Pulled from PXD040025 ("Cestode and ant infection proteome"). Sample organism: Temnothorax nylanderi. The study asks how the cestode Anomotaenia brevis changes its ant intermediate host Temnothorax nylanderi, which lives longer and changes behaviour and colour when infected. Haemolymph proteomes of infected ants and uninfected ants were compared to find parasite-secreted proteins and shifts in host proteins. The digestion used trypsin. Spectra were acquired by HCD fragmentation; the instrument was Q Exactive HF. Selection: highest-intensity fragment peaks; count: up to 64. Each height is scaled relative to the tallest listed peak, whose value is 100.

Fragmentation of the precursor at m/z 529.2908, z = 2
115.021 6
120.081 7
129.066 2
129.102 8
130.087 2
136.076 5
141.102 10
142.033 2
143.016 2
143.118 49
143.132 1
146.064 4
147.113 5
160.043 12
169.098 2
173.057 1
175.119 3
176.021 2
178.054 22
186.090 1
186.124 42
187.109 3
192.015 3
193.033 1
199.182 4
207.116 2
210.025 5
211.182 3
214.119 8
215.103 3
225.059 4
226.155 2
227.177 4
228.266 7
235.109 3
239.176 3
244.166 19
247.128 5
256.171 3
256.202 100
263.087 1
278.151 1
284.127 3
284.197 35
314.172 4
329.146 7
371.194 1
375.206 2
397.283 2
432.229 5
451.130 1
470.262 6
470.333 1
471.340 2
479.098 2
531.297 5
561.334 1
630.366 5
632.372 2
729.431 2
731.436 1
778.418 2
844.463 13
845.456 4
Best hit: [+57.0215]-GVDVVVGMPK (confidence 0.70) / something unlisted (confidence 0.30)
Interpreted peaks: y1-H2O 129.10; y1-NH3 130.09; y1 147.11; a2 186.12; b2 214.12; y2-H2O 226.16; y2 244.17; VDV internal 314.17; b3 329.15; y3 375.21; y4 432.23; y5 531.30; y6 630.37; y7 729.43; y8 844.46